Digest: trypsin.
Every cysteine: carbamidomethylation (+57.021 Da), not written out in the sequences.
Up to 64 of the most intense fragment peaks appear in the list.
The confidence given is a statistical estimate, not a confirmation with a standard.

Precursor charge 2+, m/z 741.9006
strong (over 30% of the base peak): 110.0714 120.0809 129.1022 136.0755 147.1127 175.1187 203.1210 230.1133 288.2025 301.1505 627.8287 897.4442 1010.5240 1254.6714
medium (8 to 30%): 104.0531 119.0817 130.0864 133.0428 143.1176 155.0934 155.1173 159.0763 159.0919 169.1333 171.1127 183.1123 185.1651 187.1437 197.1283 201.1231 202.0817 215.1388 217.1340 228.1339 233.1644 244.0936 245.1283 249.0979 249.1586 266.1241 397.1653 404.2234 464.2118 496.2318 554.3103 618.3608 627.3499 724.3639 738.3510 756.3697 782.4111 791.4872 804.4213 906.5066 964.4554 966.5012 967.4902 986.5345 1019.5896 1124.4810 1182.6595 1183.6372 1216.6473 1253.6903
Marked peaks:
- 175.1187: y1 +R
- 288.2025: y2 +L
- 791.4872: y6
- 906.5066: y7 +D
- 1019.5896: y8 +I
- 1182.6595: y9 +Y
- 1253.6903: y10 +A
- 627.3499: y10 2+
- 230.1133: b2 +TQ
- 301.1505: b3 +A
- 464.2118: b4 +Y
- 967.4902: b8
- 120.0809: Imm-F
- 136.0755: Imm-Y
Candidate: TQAYIDKFVELR
Posterior probability: 99%
Competing matches: none close
Modified residues: none | Molecular formula: C68H107N17O20 | Monoisotopic mass: 1481.7878 Da | Error: -0.8 ppm | Intensity explained: 28% | Backbone bonds with an ion: 8 of 11 | Precursor neutral mass: 1481.787 Da | Order not fixed by the main ion series: T1-Q2, K7-F8, V9-E10
Likely interfering peptide: AFEHGITPIMCCGETLTQR/3 at m/z 741.01, with y3 404.2234, y5 618.3608, b7 756.3697, y7 804.4213, y8 964.4554, b9 966.5012, y9 1124.4810